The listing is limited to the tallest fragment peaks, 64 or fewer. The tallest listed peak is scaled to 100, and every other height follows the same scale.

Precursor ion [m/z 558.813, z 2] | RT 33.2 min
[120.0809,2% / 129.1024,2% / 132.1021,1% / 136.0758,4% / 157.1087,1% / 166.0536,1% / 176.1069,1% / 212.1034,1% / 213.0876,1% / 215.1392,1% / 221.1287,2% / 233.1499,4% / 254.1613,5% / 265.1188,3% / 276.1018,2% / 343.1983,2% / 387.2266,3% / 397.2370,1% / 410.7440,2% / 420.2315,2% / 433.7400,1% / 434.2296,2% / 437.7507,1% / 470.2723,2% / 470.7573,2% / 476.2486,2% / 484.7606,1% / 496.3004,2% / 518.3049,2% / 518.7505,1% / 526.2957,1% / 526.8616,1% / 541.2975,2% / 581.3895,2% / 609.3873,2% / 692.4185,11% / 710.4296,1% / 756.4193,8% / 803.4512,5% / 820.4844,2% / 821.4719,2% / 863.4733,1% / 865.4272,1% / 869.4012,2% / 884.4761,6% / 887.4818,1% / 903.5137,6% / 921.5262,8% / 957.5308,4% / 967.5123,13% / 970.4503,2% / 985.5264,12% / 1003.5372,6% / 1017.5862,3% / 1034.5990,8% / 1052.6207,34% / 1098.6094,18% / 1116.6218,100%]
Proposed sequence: RPKNLM[Oxidation]QTL
Match probability: 0.99
Other candidates: none
Modifications: oxidation on M6 | Calculated mass: 1115.6121 Da | Intensity explained: 59% | Cleavages seen: 6 of 8 | Protein: PALM2-AKAP2 fusion protein (PALM2AKAP2, Q9Y2D5) | Residues: 1031-1039 | Species: Homo sapiens | Observed mass: 1115.611 Da
Interpreted peaks: 132.1021 y1; 215.1392 y2-H2O; 233.1499 y2; 254.1613 b2; 343.1983 y3-H2O; 433.7400 b7-H2O++; 434.2296 b7-NH3++; 496.3004 b4; 581.3895 a5; 609.3873 b5; 692.4185 b6-CH4SO; 756.4193 b6; 820.4844 b7-CH4SO; 863.4733 y7; 884.4761 b7; 921.5262 b8-CH4SO; 957.5308 a8; 967.5123 b8-H2O; 985.5264 b8; 1116.6218 p

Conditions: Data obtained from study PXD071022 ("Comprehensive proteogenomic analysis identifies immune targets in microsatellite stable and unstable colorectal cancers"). Sample: Homo sapiens. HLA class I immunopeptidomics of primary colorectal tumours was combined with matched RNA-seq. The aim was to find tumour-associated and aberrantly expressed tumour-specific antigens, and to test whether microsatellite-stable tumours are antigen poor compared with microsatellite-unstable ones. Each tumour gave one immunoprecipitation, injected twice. Sample details: material: primary tumor tissue (colon); clinical group: colorectal adenocarcinoma; extract: HLA class I peptides (W6/32 immunoprecipitation). The analysis was done without digesting the sample with a protease. Instrument of acquisition: Orbitrap Ascend.